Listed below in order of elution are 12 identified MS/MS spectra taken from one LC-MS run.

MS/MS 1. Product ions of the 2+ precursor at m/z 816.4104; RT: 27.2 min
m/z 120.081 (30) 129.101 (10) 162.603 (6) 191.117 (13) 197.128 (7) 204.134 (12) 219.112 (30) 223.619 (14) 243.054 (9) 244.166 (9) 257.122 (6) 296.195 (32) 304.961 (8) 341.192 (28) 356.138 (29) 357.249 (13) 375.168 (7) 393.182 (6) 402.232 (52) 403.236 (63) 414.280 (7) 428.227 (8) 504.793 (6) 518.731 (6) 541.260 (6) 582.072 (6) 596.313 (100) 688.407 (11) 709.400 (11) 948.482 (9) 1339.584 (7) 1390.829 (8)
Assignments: 120.081 [immonium F]; 129.101 [y1-H2O]; 191.117 [a2]; 204.134 [y2]; 219.112 [b2]; 257.122 [internal QQ]; 341.192 [y3]; 375.168 [b4-H2O]; 393.182 [b4]; 428.227 [y4]; 596.313 [y6]; 709.400 [y7]; 948.482 [y9-NH3]
What it could be:
- FASSSSVQQIPASHGK picked at isotope +1 | fairly high, 90%
Matched intensity: 47%
Species: Mus musculus
Order taken from the database: F1-A2, S5-Q9, P11-A12, G15-K16

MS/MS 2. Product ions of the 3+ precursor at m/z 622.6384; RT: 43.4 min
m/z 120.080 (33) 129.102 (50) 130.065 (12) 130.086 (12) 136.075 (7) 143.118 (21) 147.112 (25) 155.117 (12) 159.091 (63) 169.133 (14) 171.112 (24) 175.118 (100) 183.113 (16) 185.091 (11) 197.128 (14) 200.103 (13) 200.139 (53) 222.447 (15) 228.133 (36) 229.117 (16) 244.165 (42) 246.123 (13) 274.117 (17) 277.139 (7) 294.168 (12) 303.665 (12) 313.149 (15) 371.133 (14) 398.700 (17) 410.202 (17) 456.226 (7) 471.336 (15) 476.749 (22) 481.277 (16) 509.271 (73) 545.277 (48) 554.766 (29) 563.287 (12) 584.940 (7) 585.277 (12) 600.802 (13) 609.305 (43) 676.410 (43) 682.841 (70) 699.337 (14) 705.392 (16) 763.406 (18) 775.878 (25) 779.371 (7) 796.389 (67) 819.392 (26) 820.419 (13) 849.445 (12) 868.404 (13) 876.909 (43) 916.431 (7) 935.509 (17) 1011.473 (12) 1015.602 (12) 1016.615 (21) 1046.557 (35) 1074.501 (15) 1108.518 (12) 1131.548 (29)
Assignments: 120.080 [immonium F]; 159.091 [immonium W]; 175.118 [y1]; 185.091 [internal SP]; 229.117 [b2]; 246.123 [internal SW-CO]; 274.117 [internal SW]; 294.168 [internal HR]; 313.149 [internal PGAS]; 398.700 [y8^2+]; 410.202 [internal PPGAS]; 476.749 [y9^2+]; 545.277 [y10^2+]; 584.940 [y15^3+]; 585.277 [y15^3+ iso1]; 600.802 [y11-NH3^2+]; 609.305 [y11^2+]; 682.841 [y12^2+]; 699.337 [y7]; 775.878 [y13^2+]; 779.371 [y8-NH3]; 796.389 [y8]; 819.392 [y14^2+]; 868.404 [y15-NH3^2+]; 876.909 [y15^2+]
What it could be:
- LN[+0.9840]SWFQHRPPGASPDR | high, 98%
Matched intensity: 47%
Species: Mus musculus
Order taken from the database: P10-D15

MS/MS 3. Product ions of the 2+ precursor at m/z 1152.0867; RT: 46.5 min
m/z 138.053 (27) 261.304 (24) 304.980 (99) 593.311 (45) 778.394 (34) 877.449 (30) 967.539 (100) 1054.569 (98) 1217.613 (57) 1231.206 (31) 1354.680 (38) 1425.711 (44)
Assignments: 593.311 [b5]; 778.394 [b7]; 877.449 [b8]; 967.539 [y9]; 1054.569 [y10]; 1217.613 [y11]; 1354.680 [y12]; 1425.711 [y13]
What it could be:
- LNDHLANVAHYSPPATNLQAR picked at isotope +1 | fairly high, 90%
Matched intensity: 71%
Species: Mus musculus
Order taken from the database: L1-L5, A6-N7, P13-R21

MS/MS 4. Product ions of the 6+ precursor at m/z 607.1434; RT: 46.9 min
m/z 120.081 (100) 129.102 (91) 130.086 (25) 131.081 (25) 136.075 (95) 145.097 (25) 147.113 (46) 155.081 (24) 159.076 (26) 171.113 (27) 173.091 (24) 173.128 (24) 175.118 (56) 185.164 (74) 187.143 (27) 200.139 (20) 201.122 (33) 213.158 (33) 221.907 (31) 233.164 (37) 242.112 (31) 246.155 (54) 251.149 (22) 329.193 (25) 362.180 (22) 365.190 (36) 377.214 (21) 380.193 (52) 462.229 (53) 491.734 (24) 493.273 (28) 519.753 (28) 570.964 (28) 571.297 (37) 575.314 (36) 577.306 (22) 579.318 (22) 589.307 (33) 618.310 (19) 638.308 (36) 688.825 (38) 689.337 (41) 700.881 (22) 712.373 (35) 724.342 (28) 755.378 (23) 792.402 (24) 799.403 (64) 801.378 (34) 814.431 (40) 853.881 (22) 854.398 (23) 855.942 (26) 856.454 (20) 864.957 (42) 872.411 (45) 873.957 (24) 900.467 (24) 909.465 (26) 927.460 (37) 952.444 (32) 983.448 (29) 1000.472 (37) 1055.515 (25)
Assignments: 136.075 [immonium Y]; 175.118 [y1]; 246.155 [y2]; 462.229 [y4]; 519.753 [y9-NH3^2+]; 575.314 [y5]; 638.308 [y11^2+]; 688.825 [y12^2+]; 700.881 [b13^2+]; 712.373 [y6]; 724.342 [y13^2+]; 799.403 [y7]; 801.378 [y15-H2O^2+]; 814.431 [b16-H2O^2+]; 864.957 [b17-H2O^2+]; 873.957 [b17^2+]; 900.467 [b18-H2O^2+]; 909.465 [b18^2+]; 927.460 [y8]; 1055.515 [y9]
What it could be:
- KLHGLQTVSVHEASGTTAISATATGYQQSHLSEAR picked at isotope +1 | fairly high, 90%
Matched intensity: 36%
Species: Mus musculus
Order taken from the database: K1-A13, S14-T17, I19-T22, G25-Y26, S32-E33

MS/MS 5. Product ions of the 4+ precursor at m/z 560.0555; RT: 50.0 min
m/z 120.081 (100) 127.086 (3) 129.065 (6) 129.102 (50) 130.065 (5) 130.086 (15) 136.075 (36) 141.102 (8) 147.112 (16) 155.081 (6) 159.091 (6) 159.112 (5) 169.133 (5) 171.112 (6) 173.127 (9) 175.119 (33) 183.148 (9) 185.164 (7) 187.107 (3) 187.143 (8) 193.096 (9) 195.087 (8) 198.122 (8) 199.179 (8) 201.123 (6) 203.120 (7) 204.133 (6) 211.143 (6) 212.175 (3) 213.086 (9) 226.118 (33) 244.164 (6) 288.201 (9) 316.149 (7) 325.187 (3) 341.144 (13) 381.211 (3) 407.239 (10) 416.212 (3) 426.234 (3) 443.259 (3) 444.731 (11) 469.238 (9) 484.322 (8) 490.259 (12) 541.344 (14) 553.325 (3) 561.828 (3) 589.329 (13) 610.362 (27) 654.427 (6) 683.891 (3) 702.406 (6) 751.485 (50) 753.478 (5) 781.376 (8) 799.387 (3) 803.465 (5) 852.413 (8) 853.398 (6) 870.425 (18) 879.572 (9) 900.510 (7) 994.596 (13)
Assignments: 120.081 [immonium F]; 127.086 [internal GP-CO]; 155.081 [internal GP]; 159.112 [internal SV-CO]; 171.112 [internal LG]; 175.119 [y1]; 183.148 [internal PL-CO]; 187.107 [internal SV]; 198.122 [b2-H2O]; 211.143 [internal PL]; 213.086 [internal PD]; 226.118 [internal QP]; 325.187 [internal VQP]; 341.144 [internal QPD]; 407.239 [y11^3+]; 426.234 [b4-NH3]; 443.259 [b4]; 469.238 [internal PQDK]; 484.322 [y4]; 541.344 [y5]; 553.325 [y10-NH3^2+]; 561.828 [y10^2+]; 610.362 [y11^2+]; 654.427 [y6]; 683.891 [y12^2+]; 751.485 [y7]; 781.376 [b8-H2O]; 799.387 [b8]; 852.413 [b9-H2O]; 853.398 [b9-NH3]; 870.425 [b9]; 879.572 [y8]; 994.596 [y9]
What it could be:
- KSVQPDGSAFPQDKPLGPLVR picked at isotope +1 | high, 99%
Matched intensity: 59%
Species: Mus musculus
Order taken from the database: K1-Q4, P5-S8, P18-V20

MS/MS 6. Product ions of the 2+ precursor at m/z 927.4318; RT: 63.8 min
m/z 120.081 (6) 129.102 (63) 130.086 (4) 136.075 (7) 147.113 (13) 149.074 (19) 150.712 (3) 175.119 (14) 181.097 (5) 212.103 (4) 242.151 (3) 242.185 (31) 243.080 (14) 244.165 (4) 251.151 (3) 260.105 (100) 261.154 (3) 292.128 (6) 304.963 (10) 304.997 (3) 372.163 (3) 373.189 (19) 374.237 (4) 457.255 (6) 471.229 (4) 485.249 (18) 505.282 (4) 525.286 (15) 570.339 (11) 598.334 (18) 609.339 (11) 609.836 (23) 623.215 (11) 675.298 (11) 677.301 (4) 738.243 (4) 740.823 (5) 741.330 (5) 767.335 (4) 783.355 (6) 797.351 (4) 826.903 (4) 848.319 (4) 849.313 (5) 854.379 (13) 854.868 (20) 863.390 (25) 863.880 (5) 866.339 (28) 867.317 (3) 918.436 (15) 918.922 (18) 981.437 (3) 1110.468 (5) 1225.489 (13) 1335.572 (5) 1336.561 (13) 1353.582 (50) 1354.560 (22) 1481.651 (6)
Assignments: 129.102 [y1-H2O]; 130.086 [y1-NH3]; 147.113 [y1]; 212.103 [internal NP]; 242.151 [internal QL]; 242.185 [internal LK]; 243.080 [b2-NH3]; 260.105 [b2]; 261.154 [y2]; 373.189 [b3]; 374.237 [y3]; 471.229 [internal PEML]; 505.282 [y4]; 570.339 [a5]; 598.334 [b5]; 623.215 [internal PME[+37.9469]IN]; 675.298 [b11^2+]; 677.301 [y11^2+]; 740.823 [b12^2+]; 741.330 [y12^2+]; 797.351 [b13^2+]; 854.379 [b14^2+]; 918.436 [precursor-H2O^2+]; 918.922 [precursor-NH3^2+]; 1335.572 [y11-H2O]; 1336.561 [y11-NH3]; 1353.582 [y11]; 1481.651 [y12]
What it could be:
- MQLKPMEINPEMLNK with a calcium ion in place of two protons (+37.947 Da); the site is not settled | fairly high, 90%
Species: Mus musculus

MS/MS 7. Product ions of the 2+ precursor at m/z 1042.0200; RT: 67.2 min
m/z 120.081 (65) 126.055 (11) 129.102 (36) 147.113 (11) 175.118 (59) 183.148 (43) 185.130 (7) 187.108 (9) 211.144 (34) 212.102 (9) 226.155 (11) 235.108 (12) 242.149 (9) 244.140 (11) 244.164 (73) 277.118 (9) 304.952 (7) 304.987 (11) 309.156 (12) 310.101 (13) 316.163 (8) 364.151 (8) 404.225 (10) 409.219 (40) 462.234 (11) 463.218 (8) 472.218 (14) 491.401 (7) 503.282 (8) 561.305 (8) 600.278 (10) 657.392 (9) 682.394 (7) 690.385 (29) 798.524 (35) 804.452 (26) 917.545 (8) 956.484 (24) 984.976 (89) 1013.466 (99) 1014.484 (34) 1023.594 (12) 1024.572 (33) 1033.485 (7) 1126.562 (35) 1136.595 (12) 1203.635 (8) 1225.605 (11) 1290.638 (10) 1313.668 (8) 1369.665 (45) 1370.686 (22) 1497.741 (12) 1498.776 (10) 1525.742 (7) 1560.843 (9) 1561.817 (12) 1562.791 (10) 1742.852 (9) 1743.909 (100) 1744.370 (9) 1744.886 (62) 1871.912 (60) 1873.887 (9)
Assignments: 120.081 [immonium F]; 175.118 [y1]; 183.148 [a2]; 187.108 [internal SV]; 211.144 [b2]; 212.102 [internal PN]; 235.108 [internal SF]; 309.156 [internal PPN]; 404.225 [b4-H2O]; 409.219 [y3]; 472.218 [internal PPNY]; 600.278 [internal PPNYQ]; 956.484 [b9]; 984.976 [y18^2+]; 1013.466 [y9]; 1126.562 [y10]; 1225.605 [y11]; 1369.665 [y13]; 1497.741 [y14]; 1744.886 [b17]; 1871.912 [y17]
What it could be:
- IPPNYQGSVIPSASFDAYR picked at isotope +1 | high, 99%
Matched intensity: 52%
Species: Mus musculus
Order taken from the database: P3-Y5, G7-S8, P11-D16

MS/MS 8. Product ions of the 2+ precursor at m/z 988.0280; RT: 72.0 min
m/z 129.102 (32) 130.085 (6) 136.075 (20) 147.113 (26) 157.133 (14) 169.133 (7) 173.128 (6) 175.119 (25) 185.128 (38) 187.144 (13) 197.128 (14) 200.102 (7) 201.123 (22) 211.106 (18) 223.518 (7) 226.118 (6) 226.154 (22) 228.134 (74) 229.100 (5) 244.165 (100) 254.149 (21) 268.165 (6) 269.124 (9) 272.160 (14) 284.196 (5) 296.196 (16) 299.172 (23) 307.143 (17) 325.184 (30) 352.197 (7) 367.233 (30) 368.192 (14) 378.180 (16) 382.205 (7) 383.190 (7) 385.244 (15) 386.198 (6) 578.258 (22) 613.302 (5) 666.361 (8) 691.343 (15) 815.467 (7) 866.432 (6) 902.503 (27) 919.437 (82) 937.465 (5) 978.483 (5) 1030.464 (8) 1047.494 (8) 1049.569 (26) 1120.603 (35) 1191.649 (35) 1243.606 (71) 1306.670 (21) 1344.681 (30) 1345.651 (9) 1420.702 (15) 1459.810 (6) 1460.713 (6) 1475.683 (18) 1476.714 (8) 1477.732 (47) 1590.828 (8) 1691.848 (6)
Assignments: 157.133 [a2]; 175.119 [y1]; 185.128 [b2]; 254.149 [internal TLG-H2O]; 272.160 [internal TLG]; 284.196 [b3]; 367.233 [b4-H2O]; 385.244 [b4]; 815.467 [y7]; 902.503 [y8]; 1049.569 [y9]; 1120.603 [y10]; 1191.649 [y11]; 1306.670 [y12]; 1420.702 [y13]; 1460.713 [y14-NH3]; 1477.732 [y14]; 1590.828 [y15]
What it could be:
- ALVTLGNN[+0.9840]AAFSTNQAIIR | high, 98%
Matched intensity: 31%
Species: Mus musculus
Order taken from the database: A1-L2, T13-I18

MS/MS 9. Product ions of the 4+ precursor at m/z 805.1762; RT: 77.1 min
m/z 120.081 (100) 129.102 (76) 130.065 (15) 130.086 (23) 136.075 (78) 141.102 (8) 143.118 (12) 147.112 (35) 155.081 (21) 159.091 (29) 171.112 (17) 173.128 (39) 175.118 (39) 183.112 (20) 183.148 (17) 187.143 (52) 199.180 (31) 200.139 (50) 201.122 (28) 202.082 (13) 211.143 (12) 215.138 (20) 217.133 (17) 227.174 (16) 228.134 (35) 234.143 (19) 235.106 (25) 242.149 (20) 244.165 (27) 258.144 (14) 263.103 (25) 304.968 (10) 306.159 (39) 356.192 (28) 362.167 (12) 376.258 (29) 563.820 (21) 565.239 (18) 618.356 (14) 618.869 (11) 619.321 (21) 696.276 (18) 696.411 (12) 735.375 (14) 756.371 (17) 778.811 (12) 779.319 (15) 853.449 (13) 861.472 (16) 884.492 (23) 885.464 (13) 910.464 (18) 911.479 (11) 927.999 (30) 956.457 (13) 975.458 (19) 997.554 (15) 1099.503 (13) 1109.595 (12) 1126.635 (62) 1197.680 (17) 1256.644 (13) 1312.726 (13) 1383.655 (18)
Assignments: 159.091 [immonium W]; 175.118 [y1]; 200.139 [a2]; 228.134 [b2]; 356.192 [b3]; 563.820 [y10^2+]; 696.411 [y6]; 1109.595 [y20^2+]; 1126.635 [y10]; 1197.680 [y11]
What it could be:
- NLQLSLNSEEEGVILGHWAPPVHTHGLIR picked at isotope +1 | fairly high, 90%
Matched intensity: 20%
Species: Mus musculus
Order taken from the database: N1-L2, L4-E9, E10-W18, P20-H23, T24-I28

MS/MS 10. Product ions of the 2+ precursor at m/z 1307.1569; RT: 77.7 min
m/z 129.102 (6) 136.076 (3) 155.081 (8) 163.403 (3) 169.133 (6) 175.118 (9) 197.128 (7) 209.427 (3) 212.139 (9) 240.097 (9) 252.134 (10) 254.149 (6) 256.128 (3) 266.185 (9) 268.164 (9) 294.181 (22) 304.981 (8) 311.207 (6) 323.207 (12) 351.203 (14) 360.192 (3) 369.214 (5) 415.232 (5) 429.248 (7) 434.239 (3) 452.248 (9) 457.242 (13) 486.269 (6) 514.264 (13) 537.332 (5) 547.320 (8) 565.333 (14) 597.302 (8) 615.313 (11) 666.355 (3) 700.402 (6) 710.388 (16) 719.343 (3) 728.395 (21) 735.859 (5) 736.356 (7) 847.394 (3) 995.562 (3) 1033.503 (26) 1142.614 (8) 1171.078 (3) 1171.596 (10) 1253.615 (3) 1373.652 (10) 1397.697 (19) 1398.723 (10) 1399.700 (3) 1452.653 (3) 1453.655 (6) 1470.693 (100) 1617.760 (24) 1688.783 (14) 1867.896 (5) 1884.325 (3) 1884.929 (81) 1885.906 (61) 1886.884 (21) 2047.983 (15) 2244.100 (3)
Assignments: 136.076 [immonium Y]; 155.081 [internal GP]; 175.118 [y1]; 197.128 [b2-H2O]; 252.134 [internal GPP]; 254.149 [b3-H2O]; 256.128 [internal TGP]; 268.164 [internal PVA]; 294.181 [internal PPV]; 351.203 [b4-H2O]; 360.192 [internal PVY]; 369.214 [b4]; 415.232 [internal PVAF]; 457.242 [internal PPVY]; 547.320 [b6-H2O]; 565.333 [b6]; 700.402 [a7]; 710.388 [b7-H2O]; 719.343 [y5]; 728.395 [b7]; 735.859 [y12^2+]; 736.356 [y12^2+ iso1]; 847.394 [y6]; 995.562 [b10]; 1033.503 [y8]; 1142.614 [b11]; 1171.078 [y20^2+]; 1373.652 [y11]; 1453.655 [y12-NH3]; 1470.693 [y12]; 1617.760 [y13]; 1688.783 [y14]; 1867.896 [y16-NH3]; 1884.929 [y16]; 2047.983 [y17]; 2244.100 [y19]
What it could be:
- LTGPPVYPVAFPPQDSVQQWTER picked at isotope +1 | high, 99%
Matched intensity: 65%
Species: Mus musculus
Order taken from the database: L1-G3, P5-V6, P8-V9, P13-D15, S16-V17, Q19-E22

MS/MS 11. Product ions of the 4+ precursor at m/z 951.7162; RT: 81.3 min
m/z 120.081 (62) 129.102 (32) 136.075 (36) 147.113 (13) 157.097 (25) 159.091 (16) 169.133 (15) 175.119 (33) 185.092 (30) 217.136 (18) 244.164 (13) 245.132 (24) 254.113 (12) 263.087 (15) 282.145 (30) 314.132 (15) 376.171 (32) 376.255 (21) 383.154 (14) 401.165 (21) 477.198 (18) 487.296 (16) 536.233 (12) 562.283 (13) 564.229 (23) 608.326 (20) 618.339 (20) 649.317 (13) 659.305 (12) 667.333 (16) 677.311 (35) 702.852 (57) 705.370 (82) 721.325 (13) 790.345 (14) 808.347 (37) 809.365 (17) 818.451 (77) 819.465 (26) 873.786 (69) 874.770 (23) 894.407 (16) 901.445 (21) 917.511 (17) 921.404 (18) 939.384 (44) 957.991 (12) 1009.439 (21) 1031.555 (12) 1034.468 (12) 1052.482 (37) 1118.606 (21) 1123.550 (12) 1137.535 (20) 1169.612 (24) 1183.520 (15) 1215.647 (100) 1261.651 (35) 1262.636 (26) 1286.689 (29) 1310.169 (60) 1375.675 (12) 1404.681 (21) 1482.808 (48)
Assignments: 136.075 [immonium Y]; 157.097 [a2]; 175.119 [y1]; 185.092 [b2]; 217.136 [internal LM-CO]; 245.132 [internal LM]; 254.113 [b3-H2O]; 263.087 [internal MM]; 282.145 [internal PPS]; 314.132 [internal PSE]; 376.171 [internal LMM]; 383.154 [b4-H2O]; 401.165 [b4]; 477.198 [internal PSEY]; 487.296 [y4]; 536.233 [a5]; 564.229 [b5]; 608.326 [y11^2+]; 618.339 [y5]; 649.317 [a6]; 659.305 [b6-H2O]; 677.311 [b6]; 705.370 [y6]; 721.325 [internal PSEYLM]; 790.345 [b7-H2O]; 808.347 [b7]; 818.451 [y7]; 873.786 [y24^3+]; 917.511 [y8]; 939.384 [b8]; 1031.555 [y9]; 1034.468 [b9-H2O]; 1052.482 [b9]; 1118.606 [y10]; 1169.612 [y21^2+]; 1183.520 [b10]; 1215.647 [y11]; 1261.651 [y23^2+]; 1286.689 [y12]; 1310.169 [y24^2+]; 1375.675 [y25^2+]; 1482.808 [y14]
What it could be:
- SPSEYLMMLMPPSPEEEKDKPVAPSNVLSMAQLR picked at isotope +2 | high, 99%
Matched intensity: 72%
Species: Mus musculus
Order taken from the database: S1-P2, S3-E4, P12-S13, P14-K20, P21-V22, A31-L33

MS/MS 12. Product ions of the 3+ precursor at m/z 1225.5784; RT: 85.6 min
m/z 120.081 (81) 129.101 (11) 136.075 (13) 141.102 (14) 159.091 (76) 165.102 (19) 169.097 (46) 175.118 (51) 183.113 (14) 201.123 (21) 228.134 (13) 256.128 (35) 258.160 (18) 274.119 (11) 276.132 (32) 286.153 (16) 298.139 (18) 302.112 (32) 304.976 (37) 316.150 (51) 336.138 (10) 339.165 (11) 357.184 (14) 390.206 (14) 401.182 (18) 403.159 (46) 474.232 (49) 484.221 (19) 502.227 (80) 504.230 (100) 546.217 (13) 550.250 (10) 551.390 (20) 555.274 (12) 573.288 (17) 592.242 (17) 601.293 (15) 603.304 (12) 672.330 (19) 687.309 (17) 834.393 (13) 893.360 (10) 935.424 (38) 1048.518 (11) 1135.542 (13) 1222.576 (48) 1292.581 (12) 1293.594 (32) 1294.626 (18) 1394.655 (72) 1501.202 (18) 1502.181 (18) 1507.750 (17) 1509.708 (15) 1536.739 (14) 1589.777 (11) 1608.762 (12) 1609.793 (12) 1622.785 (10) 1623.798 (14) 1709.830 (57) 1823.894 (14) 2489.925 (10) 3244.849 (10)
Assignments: 120.081 [immonium F]; 141.102 [internal AP-CO]; 159.091 [immonium W]; 169.097 [internal AP]; 175.118 [y1]; 183.113 [b2-H2O]; 201.123 [b2]; 258.160 [internal WV-CO]; 274.119 [internal DW-CO]; 286.153 [internal WV]; 298.139 [b3-H2O]; 302.112 [internal DW]; 316.150 [b3]; 401.182 [internal DWV]; 403.159 [internal TDW]; 474.232 [a4]; 484.221 [b4-H2O]; 502.227 [b4]; 546.217 [internal PAFDD]; 601.293 [b5]; 672.330 [b6]; 687.309 [y6]; 834.393 [y7]; 935.424 [y8]; 1048.518 [y9]; 1135.542 [y10]; 1222.576 [y11]; 1293.594 [y12]; 1394.655 [y13]; 1501.202 [y28^2+]; 1507.750 [y14]; 1536.739 [y29^2+]; 1608.762 [y15]; 1709.830 [y16]
What it could be:
- VTDWVAPAFDDFEANTAITTITASSLTFSNSSHR picked at isotope +2 | fairly high, 90%
Matched intensity: 66%
Species: Mus musculus
Order taken from the database: V1-T2, P7-I18, S29-H33

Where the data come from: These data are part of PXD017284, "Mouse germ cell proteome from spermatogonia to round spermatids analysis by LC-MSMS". This sample is of Mus musculus origin. The sample: material: male germ cells; fraction: fraction 4. Cleavage enzyme: trypsin. Fragmentation was carried out by HCD, with Q Exactive HF as the instrument.